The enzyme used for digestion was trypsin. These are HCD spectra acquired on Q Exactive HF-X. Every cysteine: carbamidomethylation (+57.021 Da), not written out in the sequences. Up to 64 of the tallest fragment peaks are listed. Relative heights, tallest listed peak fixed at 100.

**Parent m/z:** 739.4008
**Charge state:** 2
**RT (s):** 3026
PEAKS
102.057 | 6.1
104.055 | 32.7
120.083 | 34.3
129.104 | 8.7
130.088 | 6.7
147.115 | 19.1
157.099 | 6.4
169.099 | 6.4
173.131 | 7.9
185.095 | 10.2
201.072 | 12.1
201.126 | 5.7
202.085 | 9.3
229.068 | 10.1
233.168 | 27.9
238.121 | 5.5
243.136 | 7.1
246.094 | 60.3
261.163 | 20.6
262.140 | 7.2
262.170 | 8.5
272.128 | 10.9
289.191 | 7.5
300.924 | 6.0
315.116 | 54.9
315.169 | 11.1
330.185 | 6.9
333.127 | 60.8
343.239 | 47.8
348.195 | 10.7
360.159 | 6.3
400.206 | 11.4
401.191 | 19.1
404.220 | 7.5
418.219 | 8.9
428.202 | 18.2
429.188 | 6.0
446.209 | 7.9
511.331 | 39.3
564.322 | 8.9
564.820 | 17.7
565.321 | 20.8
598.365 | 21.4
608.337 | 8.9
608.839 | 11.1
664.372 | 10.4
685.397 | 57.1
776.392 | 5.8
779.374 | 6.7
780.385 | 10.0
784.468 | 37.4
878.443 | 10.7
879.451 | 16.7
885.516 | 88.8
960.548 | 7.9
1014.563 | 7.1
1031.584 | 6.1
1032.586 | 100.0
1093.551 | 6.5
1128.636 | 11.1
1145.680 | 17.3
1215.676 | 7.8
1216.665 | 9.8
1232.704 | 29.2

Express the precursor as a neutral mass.
1476.787 Da, which is the difference m/z − 1.00728 multiplied by 2.

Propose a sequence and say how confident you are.
MNSLFTVSSPAPVK [99%]

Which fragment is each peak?
imm. M at 104.055 | imm. F at 120.083 | y1-H2O at 129.104 | y1-NH3 at 130.088 | y1 at 147.115 | internal-SP-CO at 157.099 | internal-PA at 169.099 | internal-SL-CO at 173.131 | internal-SP at 185.095 | internal-SL at 201.126 | internal-NS at 202.085 | b2-NH3 at 229.068 | internal-LF-CO at 233.168 | b2 at 246.094 | internal-LF at 261.163 | internal-SSP at 272.128 | b3-H2O at 315.116 | internal-NSL at 315.169 | internal-SLF-H2O at 330.185 | b3 at 333.127 | y3 at 343.239 | internal-SLF at 348.195 | a4 at 418.219 | b4-H2O at 428.202 | b4-NH3 at 429.188 | b4 at 446.209 | y5 at 511.331 | y6 at 598.365 | y12-NH3²⁺ at 608.337 | y12-NH3²⁺ iso1 at 608.839 | y7 at 685.397 | y8 at 784.468 | y9 at 885.516 | y10 at 1032.586 | y11-NH3 at 1128.636 | y11 at 1145.680 | y12-NH3 at 1215.676 | y12 at 1232.704

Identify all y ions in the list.
y1, y3, y5, y6, y7, y8, y9, y10, y11 and y12.

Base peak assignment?
The peak at m/z 1032.586 comes from y10, that is, the last 10 residues (FTVSSPAPVK), charge 1+.

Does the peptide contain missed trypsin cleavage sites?
Count: 0.